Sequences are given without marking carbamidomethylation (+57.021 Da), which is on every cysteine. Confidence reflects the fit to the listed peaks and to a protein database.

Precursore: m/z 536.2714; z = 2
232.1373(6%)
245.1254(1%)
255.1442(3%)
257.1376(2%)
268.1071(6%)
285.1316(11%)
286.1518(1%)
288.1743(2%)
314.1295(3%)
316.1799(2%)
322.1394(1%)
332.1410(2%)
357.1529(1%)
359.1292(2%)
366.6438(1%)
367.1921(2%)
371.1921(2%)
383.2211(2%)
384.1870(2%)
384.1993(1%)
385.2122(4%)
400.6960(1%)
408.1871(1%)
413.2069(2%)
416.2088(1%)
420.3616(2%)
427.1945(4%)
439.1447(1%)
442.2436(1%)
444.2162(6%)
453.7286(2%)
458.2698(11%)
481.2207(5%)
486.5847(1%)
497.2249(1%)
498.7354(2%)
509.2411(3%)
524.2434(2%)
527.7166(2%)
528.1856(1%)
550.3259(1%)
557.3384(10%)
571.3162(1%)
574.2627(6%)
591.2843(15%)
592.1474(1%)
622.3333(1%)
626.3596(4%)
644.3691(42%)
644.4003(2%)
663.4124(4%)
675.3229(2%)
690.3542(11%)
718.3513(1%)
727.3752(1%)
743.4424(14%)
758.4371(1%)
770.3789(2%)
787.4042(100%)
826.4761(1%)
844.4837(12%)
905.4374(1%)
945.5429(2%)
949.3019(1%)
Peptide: FHPVFPDGR
Certainty: 99%
Lower-ranked matches: none close
Chemical formula: C51H70N14O12
Theoretical neutral mass: 1070.5298 Da
Matched intensity: 48%
Bond coverage: 5 of 8
Residues the ladder does not order: F1-H2, P6-D7, G8-R9
Assignments: y2+ (232.1373); internal-FP (245.1254); a2+ (257.1376); b2+ (285.1316); y4-NH3+ (427.1945); y4+ (444.2162); y8-H2O++ (453.7286); y5-NH3+ (574.2627); y5+ (591.2843); y6+ (690.3542); y7-NH3+ (770.3789); y7+ (787.4042)

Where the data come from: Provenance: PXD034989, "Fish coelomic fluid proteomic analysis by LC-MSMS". enzyme=trypsin. The instrument was timsTOF Pro.